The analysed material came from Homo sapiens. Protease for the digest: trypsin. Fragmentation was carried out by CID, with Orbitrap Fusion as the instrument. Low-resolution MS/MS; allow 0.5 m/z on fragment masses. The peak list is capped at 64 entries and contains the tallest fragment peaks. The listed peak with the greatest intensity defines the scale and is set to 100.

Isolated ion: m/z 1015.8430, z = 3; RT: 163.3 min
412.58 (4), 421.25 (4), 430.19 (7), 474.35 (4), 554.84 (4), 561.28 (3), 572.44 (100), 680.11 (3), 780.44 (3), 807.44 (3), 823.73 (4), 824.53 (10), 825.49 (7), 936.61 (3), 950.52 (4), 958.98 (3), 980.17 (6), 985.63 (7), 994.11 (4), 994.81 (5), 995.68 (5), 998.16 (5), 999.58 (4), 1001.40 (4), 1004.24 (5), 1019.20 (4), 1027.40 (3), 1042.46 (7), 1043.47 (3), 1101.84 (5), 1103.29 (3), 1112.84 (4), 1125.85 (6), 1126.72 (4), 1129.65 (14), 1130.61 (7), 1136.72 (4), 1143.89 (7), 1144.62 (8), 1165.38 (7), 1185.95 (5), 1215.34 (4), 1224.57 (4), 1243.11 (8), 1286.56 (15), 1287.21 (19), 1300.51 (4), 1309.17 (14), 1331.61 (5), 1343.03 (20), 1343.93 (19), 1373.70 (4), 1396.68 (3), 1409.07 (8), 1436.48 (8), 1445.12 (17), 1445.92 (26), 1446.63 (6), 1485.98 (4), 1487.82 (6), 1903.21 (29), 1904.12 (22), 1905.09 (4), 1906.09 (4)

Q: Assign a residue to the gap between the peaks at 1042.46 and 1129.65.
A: The distance between the peaks is 87.19, which fits the residue mass of serine (S), 87.03.

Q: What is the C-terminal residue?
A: Arginine, R.

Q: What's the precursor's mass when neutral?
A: 3044.507 Da, which is the difference m/z − 1.00728 multiplied by 3.

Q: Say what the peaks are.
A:
y4: 430.19
y11^2: 572.44
y15^2: 780.44
y18^2 +PFL: 958.98
y21^2 +GYS: 1112.84
y24^2 +GGF: 1243.11
y25^2 +S: 1286.56
y26^2 +L: 1343.03
b2 +(+229.16)-ML: 474.35
b3 +S: 561.28
b8: 1042.46
b9 +S: 1129.65
b11 +PF: 1373.70
b16: 1903.21
b19^2 +GNM: 1103.29
b26^2: 1436.48
y8-17: 824.53
y8-17+i: 825.49
b8+i: 1043.47
b9+i: 1130.61
b16+i: 1904.12

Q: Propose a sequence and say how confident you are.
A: (+229.16)-MLSGGFGYSPFLSITDGNMPGTRPASR
Certainty: 0.99
Lower-ranked matches: nothing close

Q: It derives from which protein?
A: Myeloid leukemia factor 2 (MLF2, Q15773), residues 30 to 56.

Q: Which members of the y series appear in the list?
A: y4, y11, y15, y18, y21, y24, y25 and y26.

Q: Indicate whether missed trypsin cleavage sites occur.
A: No missed cleavages.